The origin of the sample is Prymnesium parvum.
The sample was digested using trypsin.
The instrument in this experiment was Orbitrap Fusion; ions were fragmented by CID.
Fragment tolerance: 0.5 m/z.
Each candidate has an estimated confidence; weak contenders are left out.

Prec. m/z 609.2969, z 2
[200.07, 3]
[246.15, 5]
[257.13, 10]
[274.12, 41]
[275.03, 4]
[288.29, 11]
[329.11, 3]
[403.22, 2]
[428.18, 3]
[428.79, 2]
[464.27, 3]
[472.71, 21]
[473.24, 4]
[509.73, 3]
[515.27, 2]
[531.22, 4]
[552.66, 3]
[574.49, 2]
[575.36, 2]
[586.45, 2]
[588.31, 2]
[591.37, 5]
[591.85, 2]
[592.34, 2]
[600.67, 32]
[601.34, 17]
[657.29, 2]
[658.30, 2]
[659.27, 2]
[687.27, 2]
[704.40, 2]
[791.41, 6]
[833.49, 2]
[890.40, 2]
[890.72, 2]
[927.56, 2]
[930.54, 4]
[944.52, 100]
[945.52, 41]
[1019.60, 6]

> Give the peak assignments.
246.15 [a2]; 257.13 [y5-H2O++ or b2-NH3]; 274.12 [b2]; 288.29 [y2]; 403.22 [y3]; 472.71 [y9++]; 531.22 [y5]; 600.67 [prec-H2O++]; 930.54 [b9]; 944.52 [y9]; 945.52 [y9 iso1]

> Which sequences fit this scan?
LC(+57.02)PNTTGADIR, probability 0.99

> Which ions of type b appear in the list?
b2 and b9.

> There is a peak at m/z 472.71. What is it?
mz=472.71; ion=y9++; description=the last 9 residues (PNTTGADIR), charge 2+

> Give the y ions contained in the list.
y2, y3, y5 and y9.

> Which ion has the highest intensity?
m/z 944.52 is due to y9, that is, the last 9 residues (PNTTGADIR), charge 1+.